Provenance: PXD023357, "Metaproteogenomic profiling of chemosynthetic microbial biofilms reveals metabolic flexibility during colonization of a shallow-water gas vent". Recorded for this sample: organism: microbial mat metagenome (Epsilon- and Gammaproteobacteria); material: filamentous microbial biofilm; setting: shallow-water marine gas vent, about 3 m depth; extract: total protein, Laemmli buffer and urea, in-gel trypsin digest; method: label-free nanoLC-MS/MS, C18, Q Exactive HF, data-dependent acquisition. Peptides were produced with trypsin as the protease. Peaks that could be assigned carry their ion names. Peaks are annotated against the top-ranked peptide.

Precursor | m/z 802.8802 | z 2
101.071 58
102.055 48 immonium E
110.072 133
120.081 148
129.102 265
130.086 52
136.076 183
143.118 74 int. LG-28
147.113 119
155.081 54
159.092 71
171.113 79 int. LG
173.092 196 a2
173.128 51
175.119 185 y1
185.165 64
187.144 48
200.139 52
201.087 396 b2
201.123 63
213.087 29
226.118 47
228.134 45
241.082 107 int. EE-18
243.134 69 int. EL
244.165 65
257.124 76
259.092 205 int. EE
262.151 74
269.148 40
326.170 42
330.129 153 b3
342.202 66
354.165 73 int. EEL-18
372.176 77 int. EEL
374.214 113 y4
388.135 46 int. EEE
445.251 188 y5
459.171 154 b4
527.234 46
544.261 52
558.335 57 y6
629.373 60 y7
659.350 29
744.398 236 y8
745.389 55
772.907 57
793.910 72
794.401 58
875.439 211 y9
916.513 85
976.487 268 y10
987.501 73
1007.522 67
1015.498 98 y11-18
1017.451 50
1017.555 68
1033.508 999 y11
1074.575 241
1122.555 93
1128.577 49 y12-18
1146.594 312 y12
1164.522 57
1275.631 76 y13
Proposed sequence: AEEELGTMS[Formyl]AIAGAAR (strong, 90%)
Mods: formylation on S9; Calculated mass: 1603.7512 Da; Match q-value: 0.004; Observed mass: 1603.746 Da; Order taken from the database: A1-E2, G13-A15